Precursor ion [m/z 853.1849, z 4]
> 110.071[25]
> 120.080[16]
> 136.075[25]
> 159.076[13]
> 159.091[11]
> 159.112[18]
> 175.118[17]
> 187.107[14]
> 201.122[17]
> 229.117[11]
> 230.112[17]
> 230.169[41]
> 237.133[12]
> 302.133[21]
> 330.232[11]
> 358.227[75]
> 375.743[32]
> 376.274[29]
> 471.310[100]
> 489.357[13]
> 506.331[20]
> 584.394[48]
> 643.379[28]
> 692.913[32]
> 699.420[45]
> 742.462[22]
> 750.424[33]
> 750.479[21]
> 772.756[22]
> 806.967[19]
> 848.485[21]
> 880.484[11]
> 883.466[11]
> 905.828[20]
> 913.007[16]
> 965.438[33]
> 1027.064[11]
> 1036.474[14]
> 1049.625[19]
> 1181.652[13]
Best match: (tmt)-QLLDC(triox)DAASVDLEM(ox)IDVHVLADAFK(tmt)R [probable]
Formula: C141[13C]8H243N35[15N]2O49S2
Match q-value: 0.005
Protein: Phosphatidylinositol 3-kinase regulatory subunit alpha (Pik3r1, P26450)
Position in protein: 163-188
Taxon: Mus musculus
Measured neutral mass: 3408.710 Da
Fragment annotation:
y1	175.118
y4	750.479
y4++	375.743
y7	1049.625
y9++	643.379
y10++	692.913
y11++	750.424
y12++	806.967
y13++	880.484
b1	358.227
b2	471.310
b3	584.394
b4	699.420
b6	965.438
b7	1036.474
y5-NH3	848.485
a1	330.232
int(AS)	159.076
int(SV-CO)	159.112
int(SV)	187.107
int(LD-CO)	201.122
int(LD)	229.117
int(AAS)	230.112
int(VH)	237.133
int(SVD)	302.133
imm(H)	110.071
imm(F)	120.080
tag ion	230.169

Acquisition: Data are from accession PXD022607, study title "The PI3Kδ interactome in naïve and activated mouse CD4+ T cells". The sample was obtained from Mus musculus. Conditions of this sample: material: CD4+ T cell blasts; extract: streptavidin affinity purification; mixed: p110δ-AviTag vs control pull-down, unstimulated vs TCR-stimulated. For digestion, trypsin was used. Fragmentation: HCD; instrument: Q Exactive Plus.